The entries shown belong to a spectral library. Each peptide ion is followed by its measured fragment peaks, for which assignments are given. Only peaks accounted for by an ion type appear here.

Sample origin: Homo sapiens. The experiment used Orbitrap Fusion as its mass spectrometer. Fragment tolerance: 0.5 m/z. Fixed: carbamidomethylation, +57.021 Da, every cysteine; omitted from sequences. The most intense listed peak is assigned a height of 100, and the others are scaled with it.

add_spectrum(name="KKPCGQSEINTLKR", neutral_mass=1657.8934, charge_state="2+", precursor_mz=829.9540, ms2=[(175.24, 4, "y1+"), (631.43, 8, "y5+"), (653.31, 11, "y11++"), (693.31, 12, "y12-H2O++ or y12-NH3++"), (702.08, 100, "y12++"), (744.35, 9, "y6+"), (766.18, 33, "y13++"), (821.83, 22, "precursor-NH3++"), (873.71, 7, "y7+"), (960.60, 14, "y8+"), (961.71, 4, "y8+ M+1"), (1128.83, 5, "y10-NH3+"), (1145.75, 14, "y10+"), (1146.65, 6, "y10+ M+1"), (1305.70, 5, "y11+"), (1402.71, 14, "y12+"), (1403.71, 5, "y12+ M+1")])
Probability correct: 0.99